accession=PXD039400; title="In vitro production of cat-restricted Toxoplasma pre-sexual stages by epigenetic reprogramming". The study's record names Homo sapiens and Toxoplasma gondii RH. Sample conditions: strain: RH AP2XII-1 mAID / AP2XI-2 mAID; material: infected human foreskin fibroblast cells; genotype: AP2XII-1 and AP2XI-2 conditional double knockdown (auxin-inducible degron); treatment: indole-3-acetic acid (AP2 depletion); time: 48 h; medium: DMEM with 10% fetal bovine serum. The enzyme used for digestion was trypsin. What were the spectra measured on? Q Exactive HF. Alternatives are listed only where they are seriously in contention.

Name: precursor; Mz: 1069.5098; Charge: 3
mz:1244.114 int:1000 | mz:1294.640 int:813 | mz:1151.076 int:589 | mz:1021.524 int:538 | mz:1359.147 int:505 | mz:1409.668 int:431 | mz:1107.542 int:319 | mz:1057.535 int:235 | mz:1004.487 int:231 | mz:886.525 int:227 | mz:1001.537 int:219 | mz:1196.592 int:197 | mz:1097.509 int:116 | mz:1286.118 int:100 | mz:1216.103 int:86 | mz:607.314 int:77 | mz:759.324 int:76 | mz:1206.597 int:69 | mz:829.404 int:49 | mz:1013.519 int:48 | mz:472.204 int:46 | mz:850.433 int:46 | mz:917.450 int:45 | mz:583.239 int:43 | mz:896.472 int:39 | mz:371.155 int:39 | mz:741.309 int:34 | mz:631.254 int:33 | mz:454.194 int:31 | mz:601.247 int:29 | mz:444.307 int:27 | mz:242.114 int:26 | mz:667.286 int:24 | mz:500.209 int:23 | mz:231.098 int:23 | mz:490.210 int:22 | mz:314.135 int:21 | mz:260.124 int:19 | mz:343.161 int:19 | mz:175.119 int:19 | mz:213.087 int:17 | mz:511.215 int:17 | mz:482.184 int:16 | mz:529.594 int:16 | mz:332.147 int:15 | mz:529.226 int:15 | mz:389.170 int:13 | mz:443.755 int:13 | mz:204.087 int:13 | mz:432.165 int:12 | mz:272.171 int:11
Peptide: SATETETGESTAPFASQANLPDDEALELRR, fairly high
Chemical formula: C133H212N38O54
Explained intensity: 82%
Bonds covered: 13 of 29
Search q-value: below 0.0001
Neutral mass: 3205.508 Da
Order not fixed by the main ion series: S1-T3, G8-E9, T11-A12, P13-L20, P21-D22, E24-E27, L28-R29
Fragment ions:
175.119,y1+
213.087,PD internal
231.098,TE internal
242.114,b3-H2O+
260.124,b3+
314.135,TET-H2O internal
332.147,TET internal
371.155,b4-H2O+
389.170,b4+
443.755,y7++
444.307,y3+
472.204,b5-H2O+
490.210,b5+
601.247,b6-H2O+
607.314,y10++
759.324,b8-H2O+
886.525,y7+
1001.537,y8+
1021.524,y18++
1107.542,y20++
1151.076,y21++
1196.592,y10-NH3+
1206.597,y22-H2O++
1244.114,y23++
1286.118,y24-NH3++
1294.640,y24++
1359.147,y25++
1409.668,y26++